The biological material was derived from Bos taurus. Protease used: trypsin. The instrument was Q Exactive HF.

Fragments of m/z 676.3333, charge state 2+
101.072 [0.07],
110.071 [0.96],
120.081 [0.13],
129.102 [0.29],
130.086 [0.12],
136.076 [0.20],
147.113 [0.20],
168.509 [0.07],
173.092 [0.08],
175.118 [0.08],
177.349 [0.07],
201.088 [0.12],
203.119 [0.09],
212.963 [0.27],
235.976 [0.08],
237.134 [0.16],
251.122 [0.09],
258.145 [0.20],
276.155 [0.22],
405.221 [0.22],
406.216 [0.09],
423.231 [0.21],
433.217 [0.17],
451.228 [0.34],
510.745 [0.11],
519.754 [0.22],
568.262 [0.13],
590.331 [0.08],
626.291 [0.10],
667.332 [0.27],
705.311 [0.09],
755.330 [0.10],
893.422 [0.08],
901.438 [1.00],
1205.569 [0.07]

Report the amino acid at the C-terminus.
K, that is, lysine.

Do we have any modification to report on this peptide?
Modifications to report: none.

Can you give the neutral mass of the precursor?
Multiplying (m/z − 1.00728) by 2 gives a neutral mass of 1350.652 Da.

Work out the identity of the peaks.
- 147.113: y1
- 276.155: y2
- 568.262: y4
- 705.311: y5
- 901.438: y7
- 519.754: y8 2+
- 201.088: b2
- 451.228: b4
- 1205.569: b10
- 129.102: y1-H2O
- 130.086: y1-NH3
- 258.145: y2-H2O
- 510.745: y8-H2O 2+
- 433.217: b4-H2O
- 173.092: a2
- 667.332: precursor-H2O 2+
- 237.134: internal VH
- 626.291: internal PVHYE
- 110.071: immonium H
- 136.076: immonium Y

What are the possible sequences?
EALHPVHYEEK
Reliability: secure, 99%